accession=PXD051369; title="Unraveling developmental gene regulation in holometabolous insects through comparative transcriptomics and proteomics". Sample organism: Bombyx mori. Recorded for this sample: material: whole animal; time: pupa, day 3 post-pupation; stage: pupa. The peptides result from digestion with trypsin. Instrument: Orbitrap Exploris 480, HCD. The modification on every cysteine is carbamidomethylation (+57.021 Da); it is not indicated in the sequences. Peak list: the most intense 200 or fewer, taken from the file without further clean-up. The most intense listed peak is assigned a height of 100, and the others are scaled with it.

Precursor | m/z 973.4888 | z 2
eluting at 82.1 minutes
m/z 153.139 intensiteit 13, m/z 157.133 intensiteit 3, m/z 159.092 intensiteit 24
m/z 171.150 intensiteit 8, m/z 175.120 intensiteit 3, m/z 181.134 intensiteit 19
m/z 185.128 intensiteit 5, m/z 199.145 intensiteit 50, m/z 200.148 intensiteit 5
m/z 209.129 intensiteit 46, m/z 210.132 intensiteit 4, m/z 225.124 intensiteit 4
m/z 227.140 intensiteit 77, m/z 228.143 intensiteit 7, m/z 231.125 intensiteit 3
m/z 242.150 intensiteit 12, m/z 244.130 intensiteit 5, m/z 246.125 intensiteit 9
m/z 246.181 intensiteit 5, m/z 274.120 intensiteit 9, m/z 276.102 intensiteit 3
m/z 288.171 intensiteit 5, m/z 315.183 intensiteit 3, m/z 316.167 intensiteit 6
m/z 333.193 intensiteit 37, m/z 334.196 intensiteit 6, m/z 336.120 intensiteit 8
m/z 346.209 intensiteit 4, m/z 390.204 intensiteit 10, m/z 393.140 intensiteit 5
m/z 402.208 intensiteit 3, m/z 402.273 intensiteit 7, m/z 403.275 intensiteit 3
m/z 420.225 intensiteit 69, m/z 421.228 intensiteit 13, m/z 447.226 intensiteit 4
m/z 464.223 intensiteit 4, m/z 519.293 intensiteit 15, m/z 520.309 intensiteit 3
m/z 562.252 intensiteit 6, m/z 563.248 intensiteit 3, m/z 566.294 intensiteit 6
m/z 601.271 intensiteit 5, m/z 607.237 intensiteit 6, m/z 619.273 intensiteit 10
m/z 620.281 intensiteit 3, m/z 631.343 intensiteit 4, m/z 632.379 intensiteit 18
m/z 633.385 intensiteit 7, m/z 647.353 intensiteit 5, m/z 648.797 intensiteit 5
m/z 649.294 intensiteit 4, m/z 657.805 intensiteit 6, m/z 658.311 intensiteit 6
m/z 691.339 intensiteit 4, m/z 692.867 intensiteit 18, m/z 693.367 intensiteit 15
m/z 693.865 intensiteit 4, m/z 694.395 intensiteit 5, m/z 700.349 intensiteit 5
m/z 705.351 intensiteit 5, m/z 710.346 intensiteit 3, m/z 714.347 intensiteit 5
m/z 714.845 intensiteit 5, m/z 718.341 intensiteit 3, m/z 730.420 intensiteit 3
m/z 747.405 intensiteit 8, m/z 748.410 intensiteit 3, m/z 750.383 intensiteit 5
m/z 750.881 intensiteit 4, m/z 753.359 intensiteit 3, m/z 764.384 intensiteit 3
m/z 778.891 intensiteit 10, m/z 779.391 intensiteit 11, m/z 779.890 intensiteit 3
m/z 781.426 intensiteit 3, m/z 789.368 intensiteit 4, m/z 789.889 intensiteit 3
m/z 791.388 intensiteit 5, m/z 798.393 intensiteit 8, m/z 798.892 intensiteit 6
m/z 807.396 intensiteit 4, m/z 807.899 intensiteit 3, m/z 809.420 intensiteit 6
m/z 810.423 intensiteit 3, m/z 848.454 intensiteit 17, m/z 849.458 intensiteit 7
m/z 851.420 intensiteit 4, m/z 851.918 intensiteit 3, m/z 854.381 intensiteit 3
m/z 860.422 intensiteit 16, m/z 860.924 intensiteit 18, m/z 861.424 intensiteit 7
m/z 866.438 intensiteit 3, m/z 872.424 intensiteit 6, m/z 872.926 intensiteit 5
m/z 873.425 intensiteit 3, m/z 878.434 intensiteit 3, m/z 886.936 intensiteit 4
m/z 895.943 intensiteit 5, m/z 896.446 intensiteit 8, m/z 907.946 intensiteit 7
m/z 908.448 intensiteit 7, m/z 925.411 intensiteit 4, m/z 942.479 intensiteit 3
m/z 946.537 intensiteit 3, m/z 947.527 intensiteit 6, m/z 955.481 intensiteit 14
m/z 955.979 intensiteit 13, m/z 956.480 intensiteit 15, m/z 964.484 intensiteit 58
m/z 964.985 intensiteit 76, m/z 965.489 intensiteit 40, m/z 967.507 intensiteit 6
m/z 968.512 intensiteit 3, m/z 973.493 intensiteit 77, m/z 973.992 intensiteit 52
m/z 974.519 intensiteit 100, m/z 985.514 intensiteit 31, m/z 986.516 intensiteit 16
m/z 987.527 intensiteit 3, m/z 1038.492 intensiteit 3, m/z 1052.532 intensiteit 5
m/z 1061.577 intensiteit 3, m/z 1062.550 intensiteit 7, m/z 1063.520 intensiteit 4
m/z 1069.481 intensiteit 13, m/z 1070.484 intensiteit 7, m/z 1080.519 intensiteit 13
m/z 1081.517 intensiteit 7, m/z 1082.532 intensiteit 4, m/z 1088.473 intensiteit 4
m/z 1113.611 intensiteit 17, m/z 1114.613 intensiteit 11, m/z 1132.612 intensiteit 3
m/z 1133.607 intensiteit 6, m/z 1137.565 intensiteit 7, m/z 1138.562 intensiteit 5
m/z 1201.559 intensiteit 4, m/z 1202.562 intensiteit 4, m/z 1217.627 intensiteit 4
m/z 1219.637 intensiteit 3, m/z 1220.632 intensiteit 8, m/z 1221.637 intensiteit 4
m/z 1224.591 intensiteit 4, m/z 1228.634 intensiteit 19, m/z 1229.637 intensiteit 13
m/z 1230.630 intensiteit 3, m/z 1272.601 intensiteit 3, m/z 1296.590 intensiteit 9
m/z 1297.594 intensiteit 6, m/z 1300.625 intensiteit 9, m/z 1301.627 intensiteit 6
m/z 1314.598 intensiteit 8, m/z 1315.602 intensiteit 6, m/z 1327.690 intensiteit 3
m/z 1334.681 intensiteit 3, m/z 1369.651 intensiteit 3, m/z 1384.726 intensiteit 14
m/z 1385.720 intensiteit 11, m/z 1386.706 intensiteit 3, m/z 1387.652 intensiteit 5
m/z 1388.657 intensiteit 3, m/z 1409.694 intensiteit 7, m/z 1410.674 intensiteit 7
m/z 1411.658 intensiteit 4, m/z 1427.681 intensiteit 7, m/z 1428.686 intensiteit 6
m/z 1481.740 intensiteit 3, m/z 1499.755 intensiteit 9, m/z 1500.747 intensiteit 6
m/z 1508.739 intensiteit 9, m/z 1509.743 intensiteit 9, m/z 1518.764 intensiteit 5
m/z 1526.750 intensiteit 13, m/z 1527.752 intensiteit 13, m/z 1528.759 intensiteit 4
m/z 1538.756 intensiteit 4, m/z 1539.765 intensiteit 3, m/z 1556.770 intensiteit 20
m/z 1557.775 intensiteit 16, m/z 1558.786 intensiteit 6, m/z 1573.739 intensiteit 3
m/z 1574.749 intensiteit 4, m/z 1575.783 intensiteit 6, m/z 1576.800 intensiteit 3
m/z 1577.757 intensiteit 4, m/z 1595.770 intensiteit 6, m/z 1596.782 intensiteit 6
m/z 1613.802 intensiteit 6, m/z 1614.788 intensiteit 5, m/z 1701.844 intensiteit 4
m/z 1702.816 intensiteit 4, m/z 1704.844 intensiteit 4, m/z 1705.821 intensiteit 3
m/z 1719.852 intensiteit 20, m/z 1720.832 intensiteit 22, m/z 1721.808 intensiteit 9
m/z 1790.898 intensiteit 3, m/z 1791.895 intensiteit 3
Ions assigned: 333.193 y2 +WK, 420.225 y3 +S, 519.293 y4 +V, 632.379 y5 +L, 747.405 y6 +D, 848.454 y7 +T, 985.514 y8 +H, 1113.611 y9 +K, 1228.634 y10 +D, 1384.726 y12 +GV, 692.867 y12(2+), 1499.755 y13 +D, 750.383 y13(2+), 1556.770 y14 +G, 778.891 y14(2+), 1719.852 y15 +Y, 860.422 y15(2+), 895.943 y16(2+) +A, 227.140 b2 +[Acetyl]-IA, 390.204 b3 +Y, 447.226 b4 +G, 562.252 b5 +D, 619.273 b6 +G, 718.341 b7 +V, 1314.598 b12, 657.805 b12(2+), 1427.681 b13 +L, 714.347 b13(2+), 1526.750 b14 +V, 807.396 b15(2+) +S, 315.183 y2-H2O, 316.167 y2-NH3, 967.507 y8-H2O, 1481.740 y13-H2O, 1538.756 y14-H2O, 1701.844 y15-H2O, 1702.816 y15-NH3, 851.420 y15-H2O(2+), 886.936 y16-H2O(2+), 209.129 b2-H2O, 1080.519 b10-H2O, 1296.590 b12-H2O, 648.797 b12-H2O(2+), 1508.739 b14-H2O, 1595.770 b15-H2O, 798.393 b15-H2O(2+), 199.145 a2, 964.484 prec-H2O(2+), 964.985 prec-NH3(2+), 973.493 prec(2+), 244.130 internal-DK, 246.125 internal-SW-CO, 274.120 internal-SW, 336.120 internal-YGD, 393.140 internal-YGDG, 159.092 W immonium, 200.148 a2 13C, 210.132 b2-H2O 13C, 228.143 b2 13C, 334.196 y2 13C, 421.228 y3 13C, 620.281 b6 13C, 633.385 y5 13C, 649.294 b12-H2O(2+) 13C, 658.311 b12(2+) 13C, 693.367 y12(2+) 13C, 693.865 y12(2+) 13C2, 714.845 b13(2+) 13C, 748.410 y6 13C, 750.881 y13(2+) 13C, 779.391 y14(2+) 13C, 779.890 y14(2+) 13C2, 798.892 b15-H2O(2+) 13C, 807.899 b15(2+) 13C, 849.458 y7 13C, 851.918 y15-H2O(2+) 13C, 860.924 y15(2+) 13C, 861.424 y15(2+) 13C2, 896.446 y16(2+) 13C, 965.489 prec-NH3(2+) 13C, 968.512 y8-H2O 13C, 973.992 prec(2+) 13C, 986.516 y8 13C, 987.527 y8 13C2, 1081.517 b10-H2O 13C, 1114.613 y9 13C, 1229.637 y10 13C, 1230.630 y10 13C2, 1297.594 b12-H2O 13C, 1315.602 b12 13C, 1385.720 y12 13C, 1428.686 b13 13C, 1500.747 y13 13C, 1509.743 b14-H2O 13C, 1527.752 b14 13C, 1528.759 b14 13C2, 1539.765 y14-H2O 13C, 1557.775 y14 13C, 1558.786 y14 13C2, 1596.782 b15-H2O 13C
Rank 1: [Acetyl]-IAYGDGVDKHTDLVSWK
Match confidence: 0.75
Not ruled out: none of these, 0.25